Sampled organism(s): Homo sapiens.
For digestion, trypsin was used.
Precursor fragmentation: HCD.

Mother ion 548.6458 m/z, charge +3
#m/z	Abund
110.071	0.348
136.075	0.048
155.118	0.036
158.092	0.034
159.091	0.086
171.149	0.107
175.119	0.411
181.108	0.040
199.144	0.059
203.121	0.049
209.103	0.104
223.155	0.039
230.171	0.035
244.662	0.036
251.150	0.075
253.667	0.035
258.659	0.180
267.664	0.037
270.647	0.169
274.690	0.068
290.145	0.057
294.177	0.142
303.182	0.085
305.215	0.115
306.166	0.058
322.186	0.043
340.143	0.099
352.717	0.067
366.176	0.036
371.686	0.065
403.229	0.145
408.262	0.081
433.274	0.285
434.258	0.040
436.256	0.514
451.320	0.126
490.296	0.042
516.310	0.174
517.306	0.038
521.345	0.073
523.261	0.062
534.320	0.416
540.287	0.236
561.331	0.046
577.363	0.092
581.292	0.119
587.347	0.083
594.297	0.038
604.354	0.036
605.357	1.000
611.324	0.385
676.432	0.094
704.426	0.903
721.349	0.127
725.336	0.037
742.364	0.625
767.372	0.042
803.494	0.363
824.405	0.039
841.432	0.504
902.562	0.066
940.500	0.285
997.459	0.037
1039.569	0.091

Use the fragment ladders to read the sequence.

Charge 3+ and m/z 548.6458 put the neutral mass of the precursor at 1642.916 Da.

The y ions, taken from the C-terminus, build up from water plus a proton (19.018):
y1 175.119: +156.101 = R
y2 290.145: +115.026 = D
y3 403.229: +113.084 = L/I
y4 540.287: +137.058 = H
y5 611.324: +71.037 = A
y6 742.364: +131.040 = M
y7 841.432: +99.068 = V
y8 940.500: +99.068 = V
y9 1039.569: +99.069 = V
From the final y ion to the whole peptide (MH+): 604.35 = an unread stretch

b ladder (N-terminus first), start = proton (1.007):
b1 433.274: +432.267 = Q with the terminal +304.21
b2 534.320: +101.046 = T
b3 605.357: +71.037 = A
b4 704.426: +99.069 = V
b5 803.494: +99.068 = V
b6 902.562: +99.068 = V

Answer: the peptide is (tmtpro)-QTAVVVMAHLDR, with calculated mass 1642.915 Da. The ladders do not distinguish L from I.

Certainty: very high, 99%
Annotation: 110.071 = H immonium; 158.092 = y1-NH3; 171.149 = VV-CO internal; 175.119 = y1; 181.108 = AH-CO internal; 199.144 = VV internal; 209.103 = AH internal; 223.155 = HL-CO internal; 251.150 = HL internal; 270.647 = y4 2+; 290.145 = y2; 305.215 = cleaved tag; 306.166 = y5 2+; 322.186 = AHL internal; 340.143 = MAH internal; 366.176 = HLD internal; 371.686 = y6 2+; 403.229 = y3; 433.274 = b1; 516.310 = b2-H2O; 523.261 = y4-NH3; 534.320 = b2; 540.287 = y4; 577.363 = a3; 587.347 = b3-H2O; 594.297 = y5-NH3; 605.357 = b3; 611.324 = y5; 676.432 = a4; 704.426 = b4; 725.336 = y6-NH3; 742.364 = y6; 803.494 = b5; 824.405 = y7-NH3; 841.432 = y7; 902.562 = b6; 940.500 = y8; 1039.569 = y9